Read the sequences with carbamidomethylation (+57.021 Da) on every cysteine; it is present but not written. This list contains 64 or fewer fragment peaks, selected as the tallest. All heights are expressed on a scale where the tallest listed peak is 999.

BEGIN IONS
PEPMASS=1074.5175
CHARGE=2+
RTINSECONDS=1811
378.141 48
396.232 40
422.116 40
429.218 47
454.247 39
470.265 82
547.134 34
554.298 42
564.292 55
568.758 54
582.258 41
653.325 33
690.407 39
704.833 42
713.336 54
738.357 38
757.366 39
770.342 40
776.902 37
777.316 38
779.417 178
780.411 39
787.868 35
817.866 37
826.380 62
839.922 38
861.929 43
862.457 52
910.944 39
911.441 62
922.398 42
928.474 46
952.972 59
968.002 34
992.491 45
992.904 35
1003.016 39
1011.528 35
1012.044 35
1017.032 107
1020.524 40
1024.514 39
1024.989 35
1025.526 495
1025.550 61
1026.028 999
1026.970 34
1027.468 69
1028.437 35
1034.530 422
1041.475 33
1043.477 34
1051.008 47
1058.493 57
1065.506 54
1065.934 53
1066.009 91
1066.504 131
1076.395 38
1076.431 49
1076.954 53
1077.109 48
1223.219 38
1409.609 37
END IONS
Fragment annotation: 554.298: y4 | 779.417: y6 +PQ | 713.336: y11^2 | 910.944: y15^2 | 704.833: y11-NH3^2 | 776.902: y13-H3PO4^2 | 1025.526: prec-H3PO4^2 | 1065.506: prec-H2O^2 | 1066.009: prec-NH3^2 | 911.441: y15^2+i | 1026.028: prec-H3PO4^2+i | 1066.504: prec-NH3^2+i
Rank 1: GAGAAGLPQPPRES[Phospho]PQLHER
Estimated probability: 90%
PTMs: phosphorylation on S14 | Molecular formula: C88H143N30O31P | Calculated monoisotopic mass: 2147.0273 Da | Precursor mass error: -3.2 ppm | Share of listed intensity explained: 45% | Cleavages seen: 4 of 19 | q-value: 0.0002 | Protein: Junctophilin-2 (JPH2, Q9BR39) | Position in protein: 456-475 | Taxon: Homo sapiens | Neutral mass: 2147.020 Da | Residues the ladder does not order: G1-A5, G6-Q9, P10-S14, P15-Q16, L17-R20

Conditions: Organism(s): Homo sapiens. The enzyme used for digestion was trypsin. The instrument was autoflex.